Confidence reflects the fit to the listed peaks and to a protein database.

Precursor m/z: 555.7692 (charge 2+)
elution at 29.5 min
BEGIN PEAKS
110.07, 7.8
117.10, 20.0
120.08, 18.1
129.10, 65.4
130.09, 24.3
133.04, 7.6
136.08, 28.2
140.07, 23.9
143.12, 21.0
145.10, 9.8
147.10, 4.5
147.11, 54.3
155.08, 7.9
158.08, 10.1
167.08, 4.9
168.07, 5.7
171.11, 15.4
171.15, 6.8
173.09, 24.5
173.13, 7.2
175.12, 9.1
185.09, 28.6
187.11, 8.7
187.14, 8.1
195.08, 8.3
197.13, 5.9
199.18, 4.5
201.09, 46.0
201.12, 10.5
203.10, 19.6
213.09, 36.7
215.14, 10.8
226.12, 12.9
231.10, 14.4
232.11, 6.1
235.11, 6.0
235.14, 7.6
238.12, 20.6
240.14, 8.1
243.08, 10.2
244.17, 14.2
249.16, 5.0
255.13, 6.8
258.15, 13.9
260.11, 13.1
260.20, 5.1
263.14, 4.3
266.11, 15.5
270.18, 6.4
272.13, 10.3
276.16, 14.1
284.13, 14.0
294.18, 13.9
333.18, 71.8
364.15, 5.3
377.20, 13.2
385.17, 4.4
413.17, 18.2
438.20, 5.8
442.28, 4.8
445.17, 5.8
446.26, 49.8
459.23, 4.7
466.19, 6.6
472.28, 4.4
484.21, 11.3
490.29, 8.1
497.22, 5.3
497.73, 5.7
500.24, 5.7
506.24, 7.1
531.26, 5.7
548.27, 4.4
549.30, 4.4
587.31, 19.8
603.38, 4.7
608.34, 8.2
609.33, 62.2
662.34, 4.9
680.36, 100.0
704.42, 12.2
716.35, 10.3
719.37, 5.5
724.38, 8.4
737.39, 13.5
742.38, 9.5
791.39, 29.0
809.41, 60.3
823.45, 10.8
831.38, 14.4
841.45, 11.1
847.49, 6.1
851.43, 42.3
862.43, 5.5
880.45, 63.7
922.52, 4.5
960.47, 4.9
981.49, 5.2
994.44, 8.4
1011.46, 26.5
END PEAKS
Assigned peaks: y1-H2O at 129.10, y1-NH3 at 130.09, immonium Y at 136.08, internal IG-CO at 143.12, internal TA-CO at 145.10, y1 at 147.11, internal TA-H2O at 155.08, internal IG at 171.11, internal TA at 173.09, internal AE at 201.09, a2 at 203.10, b2-H2O at 213.09, b2 at 231.10, internal AY at 235.11, y2-H2O at 258.15, internal AEA at 272.13, y2 at 276.16, b3-H2O at 284.13, y3 at 333.18, internal EAY at 364.15, b4-H2O at 413.17, y4 at 446.26, b5-H2O at 484.21, y5 at 609.33, y6 at 680.36, y7-H2O at 791.39, y7 at 809.41, y8-H2O at 862.43, y8 at 880.45, y9 at 981.49
ID: ETAEAYIGEK
P(correct): 0.50
Other contenders: ETAEAYLGEK, 0.50
Leucine and isoleucine cannot be told apart here.

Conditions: Coral skeleton with tissue was lysed in 5% SDS by brushing and tip sonication, then reduced (DTT), alkylated (CAA) and trypsin-digested on micro S-traps; label-free bottom-up LC-MS/MS on an Orbitrap Fusion Lumos. Sample conditions: organism: Pseudodiploria strigosa; material: coral nubbin (tissue with skeleton). Proteolysis was carried out with trypsin. Measurements were performed with Orbitrap Fusion Lumos as the instrument.